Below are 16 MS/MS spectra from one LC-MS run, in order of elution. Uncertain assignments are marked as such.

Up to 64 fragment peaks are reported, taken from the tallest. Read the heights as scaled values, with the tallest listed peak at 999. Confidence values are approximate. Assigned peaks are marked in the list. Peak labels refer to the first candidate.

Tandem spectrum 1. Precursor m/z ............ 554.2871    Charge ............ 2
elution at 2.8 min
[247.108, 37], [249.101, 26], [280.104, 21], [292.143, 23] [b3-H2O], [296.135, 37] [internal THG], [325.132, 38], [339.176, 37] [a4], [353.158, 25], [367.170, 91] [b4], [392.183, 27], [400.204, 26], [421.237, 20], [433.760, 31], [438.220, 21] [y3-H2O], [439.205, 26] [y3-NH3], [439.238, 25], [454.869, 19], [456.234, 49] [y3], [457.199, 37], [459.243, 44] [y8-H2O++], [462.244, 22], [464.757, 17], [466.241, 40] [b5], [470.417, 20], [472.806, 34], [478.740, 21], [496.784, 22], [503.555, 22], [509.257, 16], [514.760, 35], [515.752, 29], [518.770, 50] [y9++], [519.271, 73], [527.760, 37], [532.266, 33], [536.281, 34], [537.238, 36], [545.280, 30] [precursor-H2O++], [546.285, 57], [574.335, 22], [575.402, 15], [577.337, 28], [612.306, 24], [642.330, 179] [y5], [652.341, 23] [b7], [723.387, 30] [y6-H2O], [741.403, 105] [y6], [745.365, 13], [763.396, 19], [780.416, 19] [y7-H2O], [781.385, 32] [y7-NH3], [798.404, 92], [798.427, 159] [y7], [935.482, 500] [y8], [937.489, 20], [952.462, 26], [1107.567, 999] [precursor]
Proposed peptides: {"ATHGVSVSH[+57.0215]R": "70%"}
Neutral mass: 1106.560 Da

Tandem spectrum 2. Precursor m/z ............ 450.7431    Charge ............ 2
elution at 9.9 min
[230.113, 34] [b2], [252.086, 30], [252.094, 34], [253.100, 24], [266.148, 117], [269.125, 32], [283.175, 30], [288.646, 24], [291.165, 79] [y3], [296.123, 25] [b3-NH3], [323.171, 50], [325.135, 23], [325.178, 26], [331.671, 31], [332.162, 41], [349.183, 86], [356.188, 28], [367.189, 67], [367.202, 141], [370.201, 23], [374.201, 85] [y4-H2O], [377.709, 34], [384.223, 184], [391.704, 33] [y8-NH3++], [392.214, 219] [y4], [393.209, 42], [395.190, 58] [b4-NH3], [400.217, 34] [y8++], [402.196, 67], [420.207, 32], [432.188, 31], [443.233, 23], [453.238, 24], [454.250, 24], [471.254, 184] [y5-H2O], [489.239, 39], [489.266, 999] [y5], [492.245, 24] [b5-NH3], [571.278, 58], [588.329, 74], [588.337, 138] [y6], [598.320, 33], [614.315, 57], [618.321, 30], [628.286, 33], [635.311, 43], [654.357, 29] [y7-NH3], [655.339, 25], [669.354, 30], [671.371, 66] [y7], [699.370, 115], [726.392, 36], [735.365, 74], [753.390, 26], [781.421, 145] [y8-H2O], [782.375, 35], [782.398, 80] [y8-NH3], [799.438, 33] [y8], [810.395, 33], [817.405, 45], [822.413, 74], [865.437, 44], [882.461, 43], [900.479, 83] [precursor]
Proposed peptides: {"TQT[-18.0106]VPTSGK": "90%"}
Cleavages seen: 6 of 8 | Neutral mass: 899.472 Da

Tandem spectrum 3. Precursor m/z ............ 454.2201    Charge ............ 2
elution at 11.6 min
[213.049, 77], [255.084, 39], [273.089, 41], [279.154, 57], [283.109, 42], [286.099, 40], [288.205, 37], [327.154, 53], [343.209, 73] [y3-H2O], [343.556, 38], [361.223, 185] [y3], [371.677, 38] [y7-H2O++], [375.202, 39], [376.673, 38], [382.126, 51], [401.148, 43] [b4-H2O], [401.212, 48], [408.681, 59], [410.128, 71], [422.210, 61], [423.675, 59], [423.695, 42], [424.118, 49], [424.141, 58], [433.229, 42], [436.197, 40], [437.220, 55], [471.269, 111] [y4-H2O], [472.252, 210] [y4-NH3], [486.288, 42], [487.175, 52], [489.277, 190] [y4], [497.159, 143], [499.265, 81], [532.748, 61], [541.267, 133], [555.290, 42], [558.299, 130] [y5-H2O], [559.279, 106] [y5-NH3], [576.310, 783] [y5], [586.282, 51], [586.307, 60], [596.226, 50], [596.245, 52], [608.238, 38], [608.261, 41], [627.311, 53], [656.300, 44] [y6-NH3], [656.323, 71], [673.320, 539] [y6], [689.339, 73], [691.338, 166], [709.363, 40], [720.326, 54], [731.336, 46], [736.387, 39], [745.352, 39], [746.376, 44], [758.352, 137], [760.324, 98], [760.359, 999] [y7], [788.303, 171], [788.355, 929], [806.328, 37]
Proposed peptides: {"FSD[-18.0106]SQSVR": "60%", "FS[-18.0106]DSQSVR": "20%", "FSDS[-18.0106]QSVR": "5%"}
The site of the modification is ambiguous.
Neutral mass: 906.426 Da

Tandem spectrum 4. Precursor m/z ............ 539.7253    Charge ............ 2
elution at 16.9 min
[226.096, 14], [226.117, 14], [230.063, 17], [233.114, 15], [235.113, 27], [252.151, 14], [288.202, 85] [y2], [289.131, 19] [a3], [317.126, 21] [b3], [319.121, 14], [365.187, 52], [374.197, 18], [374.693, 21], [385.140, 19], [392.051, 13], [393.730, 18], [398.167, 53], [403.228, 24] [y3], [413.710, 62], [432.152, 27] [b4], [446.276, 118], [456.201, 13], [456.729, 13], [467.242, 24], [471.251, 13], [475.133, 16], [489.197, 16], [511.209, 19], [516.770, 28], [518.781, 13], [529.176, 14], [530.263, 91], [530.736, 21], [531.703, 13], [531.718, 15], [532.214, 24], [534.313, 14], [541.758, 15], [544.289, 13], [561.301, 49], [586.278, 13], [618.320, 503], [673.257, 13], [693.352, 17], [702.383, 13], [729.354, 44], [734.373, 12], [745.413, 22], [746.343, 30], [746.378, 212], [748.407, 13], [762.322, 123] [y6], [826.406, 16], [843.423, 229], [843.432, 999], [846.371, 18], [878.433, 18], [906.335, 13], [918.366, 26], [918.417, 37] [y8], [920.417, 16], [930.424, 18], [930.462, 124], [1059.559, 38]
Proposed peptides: {"C[+57.0215]GVDDEDLR": "70%"}
Neutral mass: 1077.436 Da

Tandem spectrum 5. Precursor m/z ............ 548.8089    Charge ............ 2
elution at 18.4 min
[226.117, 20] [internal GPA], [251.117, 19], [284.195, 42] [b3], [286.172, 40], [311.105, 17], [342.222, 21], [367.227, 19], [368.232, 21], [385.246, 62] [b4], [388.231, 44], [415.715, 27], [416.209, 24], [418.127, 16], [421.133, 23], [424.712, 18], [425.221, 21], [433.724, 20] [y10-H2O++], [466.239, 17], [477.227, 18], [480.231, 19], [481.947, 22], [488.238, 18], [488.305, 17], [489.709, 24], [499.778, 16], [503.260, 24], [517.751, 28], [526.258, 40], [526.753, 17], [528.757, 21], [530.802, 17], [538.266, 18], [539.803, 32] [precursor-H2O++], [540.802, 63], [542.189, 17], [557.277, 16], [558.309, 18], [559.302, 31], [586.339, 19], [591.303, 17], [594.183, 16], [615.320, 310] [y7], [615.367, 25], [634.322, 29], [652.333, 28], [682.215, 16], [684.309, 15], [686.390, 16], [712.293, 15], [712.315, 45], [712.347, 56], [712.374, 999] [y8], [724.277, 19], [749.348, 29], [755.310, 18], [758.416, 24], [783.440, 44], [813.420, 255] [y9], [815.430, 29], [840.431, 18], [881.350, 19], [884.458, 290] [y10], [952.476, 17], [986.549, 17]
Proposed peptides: {"VLATPGPASGAR": "90%"}
Cleavages seen: 4 of 11 | Neutral mass: 1095.603 Da

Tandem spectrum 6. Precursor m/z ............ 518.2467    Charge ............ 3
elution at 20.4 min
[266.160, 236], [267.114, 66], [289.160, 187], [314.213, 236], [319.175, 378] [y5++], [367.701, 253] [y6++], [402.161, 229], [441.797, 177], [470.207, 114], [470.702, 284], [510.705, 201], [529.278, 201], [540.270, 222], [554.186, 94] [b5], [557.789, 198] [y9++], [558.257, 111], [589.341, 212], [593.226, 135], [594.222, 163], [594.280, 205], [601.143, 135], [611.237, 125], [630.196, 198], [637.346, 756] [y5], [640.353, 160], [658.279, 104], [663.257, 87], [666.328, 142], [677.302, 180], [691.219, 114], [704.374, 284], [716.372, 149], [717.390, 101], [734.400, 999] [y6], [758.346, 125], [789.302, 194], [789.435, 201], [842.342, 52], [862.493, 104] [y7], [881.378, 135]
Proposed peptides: {"AHDDDHKPPFFAR": "85%"}
Cleavages seen: 5 of 12 | Neutral mass: 1551.718 Da

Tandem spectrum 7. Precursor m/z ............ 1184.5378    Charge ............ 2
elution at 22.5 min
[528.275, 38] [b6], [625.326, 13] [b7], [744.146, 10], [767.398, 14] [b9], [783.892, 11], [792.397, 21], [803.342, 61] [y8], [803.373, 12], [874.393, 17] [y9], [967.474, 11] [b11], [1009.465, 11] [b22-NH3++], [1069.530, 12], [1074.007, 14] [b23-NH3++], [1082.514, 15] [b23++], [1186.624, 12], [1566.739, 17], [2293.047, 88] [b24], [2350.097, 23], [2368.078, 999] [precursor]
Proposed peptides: {"KAGEAAPAAAETPAEEAPAAETEEG": "90%"}
Cleavages seen: 8 of 24 | Neutral mass: 2367.061 Da

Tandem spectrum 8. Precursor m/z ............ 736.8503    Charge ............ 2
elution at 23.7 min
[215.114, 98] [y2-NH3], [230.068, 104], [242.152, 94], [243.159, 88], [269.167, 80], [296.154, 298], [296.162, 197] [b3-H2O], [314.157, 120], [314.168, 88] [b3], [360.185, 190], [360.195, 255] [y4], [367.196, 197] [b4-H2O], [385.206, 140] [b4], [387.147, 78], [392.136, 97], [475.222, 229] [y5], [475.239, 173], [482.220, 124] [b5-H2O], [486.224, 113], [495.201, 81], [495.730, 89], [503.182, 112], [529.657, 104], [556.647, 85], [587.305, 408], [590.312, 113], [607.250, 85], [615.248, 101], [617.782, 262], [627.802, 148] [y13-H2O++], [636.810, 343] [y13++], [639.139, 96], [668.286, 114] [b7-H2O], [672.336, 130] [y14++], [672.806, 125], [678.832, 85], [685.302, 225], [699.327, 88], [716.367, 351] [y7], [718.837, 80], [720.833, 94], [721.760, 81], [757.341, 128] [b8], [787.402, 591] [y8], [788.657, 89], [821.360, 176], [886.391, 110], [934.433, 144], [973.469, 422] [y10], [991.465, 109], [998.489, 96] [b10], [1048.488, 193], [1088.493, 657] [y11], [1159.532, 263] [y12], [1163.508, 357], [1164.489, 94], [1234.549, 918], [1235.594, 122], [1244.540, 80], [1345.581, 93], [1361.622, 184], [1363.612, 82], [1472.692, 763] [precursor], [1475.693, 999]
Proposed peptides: {"EAIADGEAQLN[+0.9840]GAGR": "99%"}
Cleavages seen: 9 of 14 | Neutral mass: 1471.686 Da

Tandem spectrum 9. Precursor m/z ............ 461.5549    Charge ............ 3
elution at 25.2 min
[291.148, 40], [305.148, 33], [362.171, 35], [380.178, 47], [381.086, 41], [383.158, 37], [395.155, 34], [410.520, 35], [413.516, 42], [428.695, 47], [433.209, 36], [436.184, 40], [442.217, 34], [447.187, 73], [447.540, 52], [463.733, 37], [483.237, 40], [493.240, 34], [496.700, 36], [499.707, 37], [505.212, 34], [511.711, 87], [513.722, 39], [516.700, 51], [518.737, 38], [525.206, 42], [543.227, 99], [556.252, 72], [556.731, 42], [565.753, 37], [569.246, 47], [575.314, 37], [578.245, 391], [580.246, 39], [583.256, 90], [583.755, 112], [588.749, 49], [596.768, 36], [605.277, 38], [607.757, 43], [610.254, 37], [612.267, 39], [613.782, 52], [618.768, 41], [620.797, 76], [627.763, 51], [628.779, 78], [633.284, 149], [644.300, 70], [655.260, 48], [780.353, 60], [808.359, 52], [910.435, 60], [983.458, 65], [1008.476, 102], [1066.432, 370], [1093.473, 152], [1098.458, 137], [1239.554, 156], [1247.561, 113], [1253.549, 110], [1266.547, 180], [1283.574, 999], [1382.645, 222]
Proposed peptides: unidentified
Neutral mass: 1381.643 Da

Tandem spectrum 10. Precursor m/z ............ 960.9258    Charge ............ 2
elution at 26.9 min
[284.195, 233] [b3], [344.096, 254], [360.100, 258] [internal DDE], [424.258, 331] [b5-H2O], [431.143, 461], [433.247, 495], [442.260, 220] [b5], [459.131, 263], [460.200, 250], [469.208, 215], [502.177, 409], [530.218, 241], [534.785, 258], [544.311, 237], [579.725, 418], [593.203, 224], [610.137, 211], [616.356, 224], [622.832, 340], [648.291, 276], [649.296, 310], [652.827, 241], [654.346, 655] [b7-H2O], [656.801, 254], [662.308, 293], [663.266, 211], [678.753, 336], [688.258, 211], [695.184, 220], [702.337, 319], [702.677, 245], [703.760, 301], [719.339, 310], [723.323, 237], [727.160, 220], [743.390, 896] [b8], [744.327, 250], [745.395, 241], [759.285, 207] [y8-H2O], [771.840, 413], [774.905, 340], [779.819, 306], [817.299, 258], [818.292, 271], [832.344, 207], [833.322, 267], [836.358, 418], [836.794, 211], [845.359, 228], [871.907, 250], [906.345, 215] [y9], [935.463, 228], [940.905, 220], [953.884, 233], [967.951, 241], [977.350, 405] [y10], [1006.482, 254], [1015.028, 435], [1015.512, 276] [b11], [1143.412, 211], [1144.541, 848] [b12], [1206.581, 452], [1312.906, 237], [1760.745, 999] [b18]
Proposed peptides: {"ALVSATEANSAEDADDEAAA": "80%"}
Neutral mass: 1919.837 Da

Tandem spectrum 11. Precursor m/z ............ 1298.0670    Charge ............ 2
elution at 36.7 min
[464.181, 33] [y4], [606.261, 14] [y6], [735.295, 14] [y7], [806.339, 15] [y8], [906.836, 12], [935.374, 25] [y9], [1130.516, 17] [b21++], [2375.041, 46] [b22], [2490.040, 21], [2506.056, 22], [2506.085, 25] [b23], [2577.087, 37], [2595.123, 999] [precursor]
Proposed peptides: {"GENVINSQFEEDRAAEAEAAQDMA": "90%"}
Cleavages seen: 8 of 23 | Neutral mass: 2594.119 Da

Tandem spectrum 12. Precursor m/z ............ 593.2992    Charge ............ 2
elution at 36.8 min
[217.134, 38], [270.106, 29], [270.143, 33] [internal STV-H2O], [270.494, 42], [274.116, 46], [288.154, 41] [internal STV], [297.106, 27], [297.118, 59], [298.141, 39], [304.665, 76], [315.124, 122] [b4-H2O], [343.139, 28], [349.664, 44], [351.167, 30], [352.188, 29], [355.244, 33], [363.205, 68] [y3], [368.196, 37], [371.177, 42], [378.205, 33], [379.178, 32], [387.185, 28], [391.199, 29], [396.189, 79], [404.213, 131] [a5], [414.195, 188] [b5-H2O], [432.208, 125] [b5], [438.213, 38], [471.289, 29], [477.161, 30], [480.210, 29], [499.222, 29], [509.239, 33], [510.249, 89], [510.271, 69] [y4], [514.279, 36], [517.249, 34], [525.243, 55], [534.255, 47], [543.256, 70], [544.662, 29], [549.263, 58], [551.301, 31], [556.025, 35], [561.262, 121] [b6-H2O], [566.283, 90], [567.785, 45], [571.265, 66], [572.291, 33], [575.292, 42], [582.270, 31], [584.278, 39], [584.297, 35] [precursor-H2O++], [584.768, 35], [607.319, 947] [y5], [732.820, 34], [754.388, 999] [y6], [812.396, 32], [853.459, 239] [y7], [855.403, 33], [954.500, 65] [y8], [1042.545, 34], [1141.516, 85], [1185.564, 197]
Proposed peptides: {"GSSTVFPFSTR": "99%"}
Cleavages seen: 6 of 10 | Neutral mass: 1184.584 Da

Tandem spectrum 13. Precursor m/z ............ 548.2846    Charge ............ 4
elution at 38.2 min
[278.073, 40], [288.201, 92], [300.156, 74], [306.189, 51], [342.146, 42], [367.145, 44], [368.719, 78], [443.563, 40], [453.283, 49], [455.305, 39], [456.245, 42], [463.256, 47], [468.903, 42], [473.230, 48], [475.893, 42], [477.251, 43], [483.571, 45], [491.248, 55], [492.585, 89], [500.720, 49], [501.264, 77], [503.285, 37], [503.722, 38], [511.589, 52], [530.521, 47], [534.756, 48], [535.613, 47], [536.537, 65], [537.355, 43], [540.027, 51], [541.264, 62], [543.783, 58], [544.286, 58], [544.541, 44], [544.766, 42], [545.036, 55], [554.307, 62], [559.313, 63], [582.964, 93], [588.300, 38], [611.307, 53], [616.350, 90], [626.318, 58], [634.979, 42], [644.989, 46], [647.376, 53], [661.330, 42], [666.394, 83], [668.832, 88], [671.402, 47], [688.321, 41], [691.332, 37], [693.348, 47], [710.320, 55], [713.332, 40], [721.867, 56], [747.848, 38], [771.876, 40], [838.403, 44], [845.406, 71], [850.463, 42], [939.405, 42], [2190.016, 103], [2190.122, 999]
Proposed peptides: not identified
Neutral mass: 2189.109 Da

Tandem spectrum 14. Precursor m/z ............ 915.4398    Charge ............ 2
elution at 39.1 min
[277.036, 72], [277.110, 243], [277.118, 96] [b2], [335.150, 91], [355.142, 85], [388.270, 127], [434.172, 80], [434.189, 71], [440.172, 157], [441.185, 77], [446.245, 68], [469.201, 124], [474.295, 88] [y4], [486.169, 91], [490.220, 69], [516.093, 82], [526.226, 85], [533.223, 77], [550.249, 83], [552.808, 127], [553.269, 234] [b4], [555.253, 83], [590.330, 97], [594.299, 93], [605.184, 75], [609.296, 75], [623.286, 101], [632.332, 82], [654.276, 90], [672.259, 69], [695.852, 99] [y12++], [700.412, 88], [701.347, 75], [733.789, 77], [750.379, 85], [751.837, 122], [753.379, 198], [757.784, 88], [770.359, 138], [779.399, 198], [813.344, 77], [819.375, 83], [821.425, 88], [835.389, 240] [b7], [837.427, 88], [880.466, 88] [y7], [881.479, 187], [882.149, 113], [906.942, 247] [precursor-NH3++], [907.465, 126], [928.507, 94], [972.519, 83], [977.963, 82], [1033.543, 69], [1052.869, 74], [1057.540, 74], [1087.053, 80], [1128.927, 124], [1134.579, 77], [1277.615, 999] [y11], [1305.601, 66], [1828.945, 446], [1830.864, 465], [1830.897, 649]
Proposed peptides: {"FEYLPNAN[+0.9840]EYNSIVR": "40%", "FEYLPN[+0.9840]ANEYNSIVR": "10%", "FEYLPNANEYN[+0.9840]SIVR": "10%"}
The site of the modification is ambiguous.
Neutral mass: 1828.865 Da

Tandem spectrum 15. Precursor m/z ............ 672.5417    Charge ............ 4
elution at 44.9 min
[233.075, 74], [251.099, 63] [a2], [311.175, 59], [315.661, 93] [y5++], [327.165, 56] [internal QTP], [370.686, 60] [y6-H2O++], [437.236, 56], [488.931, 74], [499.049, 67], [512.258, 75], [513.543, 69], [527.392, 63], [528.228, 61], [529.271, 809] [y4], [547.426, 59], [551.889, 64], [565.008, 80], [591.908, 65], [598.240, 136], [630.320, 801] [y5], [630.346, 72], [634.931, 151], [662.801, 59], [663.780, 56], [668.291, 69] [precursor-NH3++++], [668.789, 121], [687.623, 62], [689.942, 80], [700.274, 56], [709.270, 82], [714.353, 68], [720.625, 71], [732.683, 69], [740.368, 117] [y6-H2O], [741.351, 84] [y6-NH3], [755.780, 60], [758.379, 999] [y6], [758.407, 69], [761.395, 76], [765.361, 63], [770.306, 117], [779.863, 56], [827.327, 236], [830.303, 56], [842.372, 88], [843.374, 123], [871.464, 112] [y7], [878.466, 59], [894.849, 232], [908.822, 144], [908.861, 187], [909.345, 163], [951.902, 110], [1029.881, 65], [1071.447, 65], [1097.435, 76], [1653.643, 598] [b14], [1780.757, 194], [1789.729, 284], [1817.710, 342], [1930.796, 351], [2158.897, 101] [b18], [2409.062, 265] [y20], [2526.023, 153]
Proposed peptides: {"YDDTVDTYNFAPVNYIQTPQER and a calcium ion in place of two protons (+37.947 Da), position not fixed by the fragments": "40%"}
Neutral mass: 2686.138 Da

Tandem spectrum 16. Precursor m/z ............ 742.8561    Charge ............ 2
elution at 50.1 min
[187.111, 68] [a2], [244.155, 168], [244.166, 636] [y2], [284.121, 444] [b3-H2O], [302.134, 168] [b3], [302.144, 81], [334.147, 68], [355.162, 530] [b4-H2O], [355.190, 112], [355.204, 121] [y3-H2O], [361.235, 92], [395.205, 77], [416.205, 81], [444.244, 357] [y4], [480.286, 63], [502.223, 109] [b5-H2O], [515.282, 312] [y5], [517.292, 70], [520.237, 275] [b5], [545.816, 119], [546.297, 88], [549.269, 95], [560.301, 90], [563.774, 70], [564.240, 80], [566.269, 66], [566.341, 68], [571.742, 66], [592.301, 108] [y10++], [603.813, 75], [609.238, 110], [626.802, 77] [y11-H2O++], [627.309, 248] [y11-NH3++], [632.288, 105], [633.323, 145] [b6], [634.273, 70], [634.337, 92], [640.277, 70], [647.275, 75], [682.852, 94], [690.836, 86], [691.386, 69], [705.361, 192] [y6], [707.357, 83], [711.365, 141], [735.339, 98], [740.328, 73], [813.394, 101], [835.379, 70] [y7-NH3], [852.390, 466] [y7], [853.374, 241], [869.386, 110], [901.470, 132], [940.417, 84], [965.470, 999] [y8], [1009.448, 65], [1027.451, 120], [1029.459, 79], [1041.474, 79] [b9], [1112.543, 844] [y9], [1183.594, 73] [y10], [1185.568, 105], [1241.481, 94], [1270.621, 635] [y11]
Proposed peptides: {"DVSAFLM[+15.9949]W[+3.9949]AAEPK": "90%"}
Cleavages seen: 9 of 12 | Neutral mass: 1483.698 Da

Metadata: The sample was obtained from Caulobacter vibrioides NA1000. Conditions of this sample: strain: NA1000; medium: PYE. Protease used: trypsin. Spectra were acquired on timsTOF Pro.